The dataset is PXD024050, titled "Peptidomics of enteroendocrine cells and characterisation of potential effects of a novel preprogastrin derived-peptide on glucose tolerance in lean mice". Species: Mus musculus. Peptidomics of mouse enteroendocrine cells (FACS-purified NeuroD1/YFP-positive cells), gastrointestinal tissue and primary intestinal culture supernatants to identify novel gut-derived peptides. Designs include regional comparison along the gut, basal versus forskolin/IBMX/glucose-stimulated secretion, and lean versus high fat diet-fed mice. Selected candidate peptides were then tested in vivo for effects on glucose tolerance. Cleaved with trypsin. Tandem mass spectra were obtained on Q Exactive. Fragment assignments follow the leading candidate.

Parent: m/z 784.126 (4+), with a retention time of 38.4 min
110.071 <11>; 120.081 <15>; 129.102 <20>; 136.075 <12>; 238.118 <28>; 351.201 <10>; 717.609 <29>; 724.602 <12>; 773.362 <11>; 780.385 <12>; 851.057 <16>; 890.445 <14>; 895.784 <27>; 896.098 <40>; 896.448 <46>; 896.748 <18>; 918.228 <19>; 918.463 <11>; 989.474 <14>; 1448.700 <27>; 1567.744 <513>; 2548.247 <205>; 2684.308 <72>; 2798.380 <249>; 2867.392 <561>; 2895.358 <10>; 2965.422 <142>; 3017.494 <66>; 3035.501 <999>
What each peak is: imm(H) at 110.07 | imm(F) at 120.08 | imm(Y) at 136.08 | b3-H3PO4 at 238.12 | b4-H3PO4 at 351.20 | y28(3+) at 895.78 | b20(2+) at 989.47 | y27 at 2548.25 | y29 at 2798.38 | y30-H3PO4 at 2867.39 | y30 at 2965.42
Peptide call: APS(+79.97)IHGGSGGRGVSVSSTRFVTSSSGSYGGVR
Probability: 10%
Next best: APSIHGGS(+79.97)GGRGVSVSSTRFVTSSSGSYGGVR (5%); APSIHGGSGGRGVS(+79.97)VSSTRFVTSSSGSYGGVR (5%); APSIHGGSGGRGVSVSS(+79.97)TRFVTSSSGSYGGVR (5%)
The doubt is over which residue is modified.